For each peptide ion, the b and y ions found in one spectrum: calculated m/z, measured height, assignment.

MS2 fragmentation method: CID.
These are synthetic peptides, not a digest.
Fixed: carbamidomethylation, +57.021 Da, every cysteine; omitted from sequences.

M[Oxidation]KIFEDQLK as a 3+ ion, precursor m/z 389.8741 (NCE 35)
(632.325 38) "y(5)"
(536.290 9) "b(4)"
(510.790 18) "y(8)^2"
(503.282 100) "y(4)"
(454.713 6) "b(7)^2"
(446.742 6) "y(7)^2"
(333.170 21) "b(5)^2"
(316.666 3) "y(5)^2"
(276.138 12) "b(2)"
(268.649 6) "b(4)^2"
(260.197 12) "y(2)"
(252.145 6) "y(4)^2"
(147.113 12) "y(1)"
(130.602 9) "y(2)^2"

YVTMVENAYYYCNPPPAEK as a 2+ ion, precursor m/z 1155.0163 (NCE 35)
(1865.787 1) "b(15)"
(1814.805 4) "y(15)"
(1768.734 6) "b(14)"
(1715.737 19) "y(14)"
(1671.682 39) "b(13)"
(1586.694 19) "y(13)"
(1557.639 8) "b(12)"
(1472.651 17) "y(12)"
(1401.614 69) "y(11)"
(1397.608 14) "b(11)"
(1238.551 72) "y(10)"
(1234.545 23) "b(10)"
(1075.488 85) "y(9)"
(1073.485 8) "y(18)^2"
(1071.482 21) "b(9)"
(1023.950 9) "y(17)^2"
(973.427 6) "y(16)^2"
(912.424 38) "y(8)"
(908.418 23) "b(8)"
(858.372 1) "y(14)^2"
(837.381 4) "b(7)"
(793.851 3) "y(13)^2"
(752.394 30) "y(7)"
(736.829 1) "y(12)^2"
(723.338 5) "b(6)"
(638.351 100) "y(6)"
(594.296 8) "b(5)"
(541.298 25) "y(5)"
(495.227 3) "b(4)"
(444.245 7) "y(4)"
(364.187 1) "b(3)"

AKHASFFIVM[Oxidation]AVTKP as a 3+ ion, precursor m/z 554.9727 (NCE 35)
(1318.698 1) "b(12)"
(902.488 1) "b(8)"
(774.424 100) "b(14)^2"
(761.423 2) "y(7)"
(732.389 2) "y(13)^2"
(710.376 39) "b(13)^2"
(662.354 4) "y(6)"
(659.852 10) "b(12)^2"
(610.318 4) "b(11)^2"
(574.800 2) "b(10)^2"
(515.319 2) "y(5)"
(511.291 1) "y(9)^2"
(501.282 6) "b(9)^2"
(451.748 2) "b(8)^2"
(444.282 2) "y(4)"
(437.757 1) "y(8)^2"
(381.215 1) "y(7)^2"
(345.213 1) "y(3)"

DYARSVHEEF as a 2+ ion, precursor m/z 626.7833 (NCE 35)
(1087.480 4) "b(9)"
(974.469 4) "y(8)"
(958.438 13) "b(8)"
(903.432 2) "y(7)"
(829.395 31) "b(7)"
(747.331 11) "y(6)"
(692.336 16) "b(6)"
(660.299 1) "y(5)"
(593.268 4) "b(5)"
(569.270 17) "y(9)^2"
(561.230 13) "y(4)"
(544.244 100) "b(9)^2"
(506.236 5) "b(4)"
(487.738 4) "y(8)^2"
(479.723 35) "b(8)^2"
(452.220 1) "y(7)^2"
(424.171 3) "y(3)"
(415.201 12) "b(7)^2"
(295.129 3) "y(2)"

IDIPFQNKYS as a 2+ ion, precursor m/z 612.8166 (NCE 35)
(1119.583 4) "b(9)"
(996.515 5) "y(8)"
(956.520 18) "b(8)"
(883.431 100) "y(7)"
(828.425 4) "b(7)"
(786.378 4) "y(6)"
(714.382 7) "b(6)"
(639.310 5) "y(5)"
(586.324 11) "b(5)"
(560.295 70) "b(9)^2"
(556.275 16) "y(9)^2"
(511.251 9) "y(4)"
(498.761 42) "y(8)^2"
(478.764 5) "b(8)^2"
(442.219 18) "y(7)^2"
(439.255 4) "b(4)"
(397.208 5) "y(3)"
(393.693 2) "y(6)^2"
(342.202 18) "b(3)"
(269.113 11) "y(2)"
(229.118 7) "b(2)"

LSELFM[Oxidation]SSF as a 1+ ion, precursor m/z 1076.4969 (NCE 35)
(963.413 6) "y(8)"
(911.418 100) "b(8)"
(876.381 52) "y(7)"
(824.386 62) "b(7)"
(747.338 35) "y(6)"
(737.354 85) "b(6)"
(634.254 77) "y(5)"
(590.318 32) "b(5)"
(487.186 52) "y(4)"
(443.250 4) "b(4)"
(340.150 3) "y(3)"
(330.166 12) "b(3)"

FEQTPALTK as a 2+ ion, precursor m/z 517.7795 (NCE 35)
(888.446 6) "b(8)"
(887.483 5) "y(8)"
(787.398 6) "b(7)"
(758.441 100) "y(7)"
(674.314 2) "b(6)"
(630.382 47) "y(6)"
(603.277 1) "b(5)"
(529.334 27) "y(5)"
(506.225 13) "b(4)"
(444.245 8) "y(8)^2"
(432.282 3) "y(4)"
(405.177 22) "b(3)"
(379.724 9) "y(7)^2"
(361.245 9) "y(3)"
(315.695 1) "y(6)^2"
(277.118 55) "b(2)"
(265.171 2) "y(5)^2"
(248.160 7) "y(2)"

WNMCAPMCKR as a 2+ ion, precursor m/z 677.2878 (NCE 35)
(1179.457 7) "b(9)"
(1167.489 3) "y(9)"
(1053.446 46) "y(8)"
(922.406 56) "y(7)"
(891.331 3) "b(7)"
(762.375 52) "y(6)"
(691.338 100) "y(5)"
(663.238 13) "b(5)"
(594.285 7) "y(4)"
(592.201 7) "b(4)"
(590.232 15) "b(9)^2"
(584.248 39) "y(9)^2"
(527.227 61) "y(8)^2"
(463.245 7) "y(3)"
(461.706 4) "y(7)^2"
(432.170 13) "b(3)"
(346.173 1) "y(5)^2"
(303.214 3) "y(2)"
(301.130 23) "b(2)"

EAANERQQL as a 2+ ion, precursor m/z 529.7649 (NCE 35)
(858.443 6) "y(7)"
(799.369 5) "b(7)"
(787.406 8) "y(6)"
(673.363 9) "y(5)"
(671.311 66) "b(6)"
(544.320 14) "y(4)"
(515.210 3) "b(5)"
(465.244 3) "y(8)^2"
(464.218 25) "b(8)^2"
(429.725 9) "y(7)^2"
(400.188 13) "b(7)^2"
(394.206 8) "y(6)^2"
(388.219 100) "y(3)"
(386.167 5) "b(4)"
(337.185 3) "y(5)^2"
(336.159 66) "b(6)^2"
(272.124 3) "b(3)"
(260.160 4) "y(2)"
(201.087 2) "b(2)"

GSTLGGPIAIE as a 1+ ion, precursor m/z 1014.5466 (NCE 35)
(957.525 1) "y(10)"
(870.493 8) "y(9)"
(867.493 100) "b(10)"
(769.445 11) "y(8)"
(754.409 45) "b(9)"
(683.372 12) "b(8)"
(656.361 18) "y(7)"
(599.340 11) "y(6)"
(542.318 18) "y(5)"

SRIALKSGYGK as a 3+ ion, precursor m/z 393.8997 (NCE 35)
(669.441 13) "b(6)"
(639.346 8) "y(6)"
(541.346 97) "b(5)"
(517.293 13) "b(10)^2"
(511.251 100) "y(5)"
(488.782 2) "b(9)^2"
(468.779 5) "y(9)^2"
(428.262 27) "b(4)"
(424.219 28) "y(4)"
(412.237 1) "y(8)^2"
(407.251 3) "b(8)^2"
(378.740 16) "b(7)^2"
(376.719 7) "y(7)^2"
(367.198 10) "y(3)"
(357.224 5) "b(3)"
(335.224 3) "b(6)^2"
(320.177 11) "y(6)^2"
(256.129 8) "y(5)^2"
(244.140 4) "b(2)"
(214.634 3) "b(4)^2"
(204.134 7) "y(2)"
(147.113 4) "y(1)"

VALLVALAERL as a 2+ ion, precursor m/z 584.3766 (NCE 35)
(1036.651 4) "b(10)"
(884.556 2) "y(8)"
(880.550 5) "b(9)"
(771.472 5) "y(7)"
(751.508 10) "b(8)"
(680.471 9) "b(7)"
(672.404 9) "y(6)"
(601.367 5) "y(5)"
(567.386 16) "b(6)"
(534.842 3) "y(10)^2"
(518.829 100) "b(10)^2"
(499.324 3) "y(9)^2"
(496.349 10) "b(5)"
(488.283 12) "y(4)"
(442.782 1) "y(8)^2"
(417.246 9) "y(3)"
(397.281 4) "b(4)"
(288.203 3) "y(2)"
(284.197 2) "b(3)"